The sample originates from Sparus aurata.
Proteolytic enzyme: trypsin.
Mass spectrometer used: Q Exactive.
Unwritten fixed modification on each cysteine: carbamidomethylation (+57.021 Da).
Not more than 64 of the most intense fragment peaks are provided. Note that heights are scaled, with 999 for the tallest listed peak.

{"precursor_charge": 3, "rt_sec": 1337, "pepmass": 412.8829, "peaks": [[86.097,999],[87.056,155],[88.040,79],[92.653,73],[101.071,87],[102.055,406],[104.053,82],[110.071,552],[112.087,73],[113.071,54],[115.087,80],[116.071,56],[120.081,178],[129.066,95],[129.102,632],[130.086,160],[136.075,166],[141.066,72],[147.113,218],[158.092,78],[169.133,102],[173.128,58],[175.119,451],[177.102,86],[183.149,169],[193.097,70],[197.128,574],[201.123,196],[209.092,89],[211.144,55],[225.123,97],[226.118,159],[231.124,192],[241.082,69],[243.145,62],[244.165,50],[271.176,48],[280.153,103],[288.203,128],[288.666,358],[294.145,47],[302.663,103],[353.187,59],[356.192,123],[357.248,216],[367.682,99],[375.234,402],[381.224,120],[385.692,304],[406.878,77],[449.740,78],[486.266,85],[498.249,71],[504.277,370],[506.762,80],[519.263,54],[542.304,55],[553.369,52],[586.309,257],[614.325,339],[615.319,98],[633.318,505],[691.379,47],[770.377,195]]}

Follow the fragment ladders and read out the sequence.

The neutral mass of the precursor (m/z 412.8829, 3+) is 1235.627 Da.

Here is the y series, read from the C-terminus and starting from water plus a proton (19.018):
y1 175.119: +156.101 = R
y2 288.203: +113.084 = L/I
y3 375.234: +87.031 = S
y4 504.277: +129.043 = E
y5 633.318: +129.041 = E
y6 770.377: +137.059 = H
MH+ - last y ion: 466.26 = a gap, left open

Result: (466.26 Da)HEESLR, incomplete where a mass is shown. Read L as L or I.

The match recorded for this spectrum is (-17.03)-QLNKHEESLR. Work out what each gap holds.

- (-17.03)-QLNK: calculated 466.254, observed 466.26
Its calculated mass is 1235.626 Da, and the precursor gives 1235.627.

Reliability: 0.99
Ion assignments:
175.12 → y_1
288.20 → y_2
375.23 → y_3
504.28 → y_4
633.32 → y_5
770.38 → y_6
385.69 → y_6²⁺
449.74 → y_7²⁺
506.76 → y_8²⁺
225.12 → b_2
302.66 → b_5²⁺
158.09 → y_1-NH3
271.18 → y_2-NH3
486.27 → y_4-H2O
498.25 → y_8-NH3²⁺
586.31 → b_5-H2O
197.13 → a_2
406.88 → prec-H2O³⁺
173.13 → internal SL-CO
201.12 → internal SL
243.15 → internal NK
86.10 → imm(L/I)
87.06 → imm(N)
101.07 → imm(Q)
102.06 → imm(E)
110.07 → imm(H)
112.09 → imm(R-NH3)